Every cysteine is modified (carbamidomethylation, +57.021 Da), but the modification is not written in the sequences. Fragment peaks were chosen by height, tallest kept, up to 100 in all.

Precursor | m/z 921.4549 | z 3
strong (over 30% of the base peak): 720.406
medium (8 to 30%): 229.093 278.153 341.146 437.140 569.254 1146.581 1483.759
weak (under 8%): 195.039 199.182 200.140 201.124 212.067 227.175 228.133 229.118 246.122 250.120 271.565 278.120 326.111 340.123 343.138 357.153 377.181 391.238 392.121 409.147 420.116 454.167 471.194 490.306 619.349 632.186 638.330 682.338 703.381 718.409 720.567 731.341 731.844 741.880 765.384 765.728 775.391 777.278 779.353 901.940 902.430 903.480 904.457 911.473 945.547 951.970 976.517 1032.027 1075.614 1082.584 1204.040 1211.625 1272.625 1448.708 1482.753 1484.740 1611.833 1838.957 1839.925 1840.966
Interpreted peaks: [(278.15, "y_2"), (340.12, "b_4-NH3"), (341.15, "int. PDQ"), (343.14, "int. NNN"), (357.15, "b_4"), (391.24, "y_3"), (454.17, "b_5-NH3"), (471.19, "b_5"), (490.31, "y_4"), (569.25, "int. PDQID"), (619.35, "y_5"), (682.34, "int. PDQIDI"), (718.41, "y_6"), (741.88, "y_13²⁺"), (911.47, "y_16-NH3²⁺"), (945.55, "y_8"), (976.52, "y_17²⁺"), (1032.03, "y_18-NH3²⁺"), (1082.58, "y_9"), (1146.58, "y_20²⁺"), (1211.63, "y_10"), (1482.75, "y_13"), (1483.76, "y_13 isotope"), (1838.96, "y_16")]
Peptide matches:
#1 GANNNPDQIDIQGDVEHNIVEVIMK: near certain, 99%
Molecular formula: C116H188N34O42S
Theoretical neutral mass: 2761.3341 Da
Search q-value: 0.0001
Observed mass: 2761.343 Da

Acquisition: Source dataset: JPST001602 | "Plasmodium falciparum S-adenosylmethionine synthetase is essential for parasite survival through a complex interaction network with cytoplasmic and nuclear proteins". Recorded for this sample: organism: Plasmodium falciparum; strain: NF54; extract: streptavidin pull-down of biotinylated proteins; method: nanoLC-MS/MS Orbitrap Exploris 480 DDA positive mode. The proteins underwent trypsin digestion. Which fragmentation method? HCD.